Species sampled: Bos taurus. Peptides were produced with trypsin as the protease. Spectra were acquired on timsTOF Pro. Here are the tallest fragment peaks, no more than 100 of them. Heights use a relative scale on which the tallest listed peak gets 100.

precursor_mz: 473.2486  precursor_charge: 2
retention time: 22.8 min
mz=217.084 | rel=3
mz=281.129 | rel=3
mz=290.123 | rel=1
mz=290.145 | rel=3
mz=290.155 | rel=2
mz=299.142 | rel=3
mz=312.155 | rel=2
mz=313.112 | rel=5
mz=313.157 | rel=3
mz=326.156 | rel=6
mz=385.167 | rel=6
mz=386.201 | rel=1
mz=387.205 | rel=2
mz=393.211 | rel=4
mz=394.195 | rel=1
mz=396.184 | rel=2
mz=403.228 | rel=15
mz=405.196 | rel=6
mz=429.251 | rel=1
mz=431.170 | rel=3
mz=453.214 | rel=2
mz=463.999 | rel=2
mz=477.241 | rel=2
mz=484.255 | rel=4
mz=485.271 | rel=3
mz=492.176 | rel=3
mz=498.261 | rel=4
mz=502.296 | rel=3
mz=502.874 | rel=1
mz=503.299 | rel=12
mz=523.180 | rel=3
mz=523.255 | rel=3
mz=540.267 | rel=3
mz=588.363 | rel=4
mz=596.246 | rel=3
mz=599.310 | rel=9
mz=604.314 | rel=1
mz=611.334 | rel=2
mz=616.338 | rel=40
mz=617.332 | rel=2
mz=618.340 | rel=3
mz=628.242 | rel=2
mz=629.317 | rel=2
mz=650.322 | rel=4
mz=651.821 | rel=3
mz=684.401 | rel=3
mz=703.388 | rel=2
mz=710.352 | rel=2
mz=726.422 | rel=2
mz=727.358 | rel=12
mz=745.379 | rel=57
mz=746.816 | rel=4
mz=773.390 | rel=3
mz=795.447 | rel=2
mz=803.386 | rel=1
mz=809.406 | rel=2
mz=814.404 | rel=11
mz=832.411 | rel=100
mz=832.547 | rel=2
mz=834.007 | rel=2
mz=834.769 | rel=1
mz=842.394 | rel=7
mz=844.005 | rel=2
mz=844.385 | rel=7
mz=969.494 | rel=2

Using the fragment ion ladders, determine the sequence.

Precursor (2+) at m/z 473.2486: neutral mass 944.483 Da.

y-ion series, C-terminus onward, starting at 19.018 (water plus a proton):
y2 290.145: +271.127 = possibly D + R (order not shown)
y3 403.228: +113.083 = L/I
y4 502.296: +99.068 = V
y5 616.338: +114.042 = N
y6 745.379: +129.041 = E
y7 832.411: +87.032 = S
From: last y ion; to: whole peptide (MH+); difference: 113.08 = L/I

So far the sequence reads LSENVL<271.127>, with masses in place of the unread parts. L = Leu or Ile.

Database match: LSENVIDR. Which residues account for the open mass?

DR accounts for the 271.127 gap (calc. 271.128).
The peptide's calculated mass is 944.493 Da.

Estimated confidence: 0.99
Annotated peaks: 290.145 is y2 | 312.155 is b3-H2O | 386.201 is y3-NH3 | 403.228 is y3 | 485.271 is y4-NH3 | 502.296 is y4 | 599.310 is y5-NH3 | 616.338 is y5 | 745.379 is y6 | 814.404 is y7-H2O | 832.411 is y7